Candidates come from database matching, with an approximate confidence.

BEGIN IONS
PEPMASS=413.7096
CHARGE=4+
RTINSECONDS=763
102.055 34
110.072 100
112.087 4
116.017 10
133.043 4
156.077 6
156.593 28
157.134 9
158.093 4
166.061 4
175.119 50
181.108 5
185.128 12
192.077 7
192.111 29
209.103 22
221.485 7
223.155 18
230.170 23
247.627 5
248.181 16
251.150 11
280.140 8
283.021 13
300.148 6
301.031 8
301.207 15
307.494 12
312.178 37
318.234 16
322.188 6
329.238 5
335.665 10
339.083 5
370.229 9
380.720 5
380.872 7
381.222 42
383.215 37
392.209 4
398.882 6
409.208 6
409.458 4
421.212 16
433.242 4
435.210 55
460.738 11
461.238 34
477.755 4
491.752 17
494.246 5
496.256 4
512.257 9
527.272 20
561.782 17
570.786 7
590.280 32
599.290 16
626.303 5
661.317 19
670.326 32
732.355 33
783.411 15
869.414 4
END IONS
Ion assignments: imm(E) 102.055, imm(H) 110.072, imm(R-NH3) 112.087, imm(C(cam)) 133.043, y2^2+ 156.593, internal IA-CO 157.134, y1-NH3 158.093, y1 175.119, internal AH-CO 181.108, internal IA 185.128, y3^2+ 192.111, internal AH 209.103, internal HI-CO 223.155, cleaved tag 230.170, y4-H2O^2+ 247.627, internal HI 251.150, internal AAH 280.140, y5^2+ 300.148, b1 301.207, y8^3+ 307.494, y2 312.178, internal AHI 322.188, y6^2+ 335.665, y3 383.215, y7^2+ 392.209, precursor-H2O^4+ 409.208, precursor-H2O^4+ isotope 409.458, a2 433.242, b6^2+ 435.210, y8^2+ 460.738, b2 461.238, b7^2+ 491.752, y4-H2O 494.246, y9^2+ 496.256, y4 512.257, b8^2+ 527.272, b9-H2O^2+ 561.782, b9^2+ 570.786, b3 590.280, y5 599.290, b10-H2O^2+ 626.303, b4 661.317, y6 670.326, b5 732.355, y7 783.411, b6 869.414
Matches:
1) [TMT6plex]-AC[Carbamidomethyl]EAAHIASEAHR: 99%
Explained intensity: 82% | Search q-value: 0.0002 | Protein: Bifunctional protein FolD (folD, A0ABX6NIS6) | Protein's organism: Oceanidesulfovibrio marinus | Residues the ladder does not order: none

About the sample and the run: The analysed material came from Oceanidesulfovibrio marinus. Recorded for this sample: run type: fraction series; strain: CS1; material: cells. The peptides result from digestion with trypsin. Tandem mass spectra were obtained on Q Exactive Plus by means of HCD fragmentation.